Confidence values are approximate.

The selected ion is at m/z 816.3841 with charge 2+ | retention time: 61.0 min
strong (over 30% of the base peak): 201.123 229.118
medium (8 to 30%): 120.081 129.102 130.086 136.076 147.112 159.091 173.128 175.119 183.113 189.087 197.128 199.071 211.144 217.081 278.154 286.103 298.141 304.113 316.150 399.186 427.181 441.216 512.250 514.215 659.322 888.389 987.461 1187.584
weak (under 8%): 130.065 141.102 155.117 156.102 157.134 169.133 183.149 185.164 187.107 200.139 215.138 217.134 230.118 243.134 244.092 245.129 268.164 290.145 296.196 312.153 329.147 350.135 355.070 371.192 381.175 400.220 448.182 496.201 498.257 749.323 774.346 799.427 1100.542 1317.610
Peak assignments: {"imm. F": 120.08, "y1-H2O": 129.10, "y1-NH3": 130.09, "imm. Y": 136.08, "y1": 147.11, "internal SE-CO": 189.09, "internal SE-H2O": 199.07, "a2": 201.12, "internal SE": 217.08, "b2": 229.12, "y2": 278.15, "internal SES-H2O": 286.10, "b3-H2O": 298.14, "internal SES": 304.11, "b3": 316.15, "internal VND": 329.15, "b4-H2O": 427.18, "y3": 441.22, "internal NDFA": 448.18, "y4": 512.25, "b5-H2O": 514.22, "y5": 659.32, "y6": 774.35, "y7": 888.39, "y8": 987.46, "y9": 1100.54, "y10": 1187.58}
Suggested sequence: DLSESIVNDFAYMK (confidence 0.99)
Modified residues: none | Chemical formula: C72H110N16O25S | Mass error: -0.8 ppm | Matched intensity: 67% | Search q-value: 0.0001 | Source protein: Transmembrane emp24 domain-containing protein 10 (Tmed10, Q9D1D4) | Position in protein: 156-169 | Species: Mus musculus | Peptide ends: one end was not made by the enzyme | Order taken from the database: D1-L2

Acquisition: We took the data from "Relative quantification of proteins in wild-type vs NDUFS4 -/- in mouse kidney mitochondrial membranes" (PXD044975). Organism of origin: Mus musculus. Conditions of this sample: material: kidney mitochondrial membranes; genotype: Ndufs4 knockout (-/-); health: Leigh syndrome model; time: age 4-5 weeks. Peptides were produced with trypsin as the protease. Instrument: Q Exactive HF; fragmentation: HCD.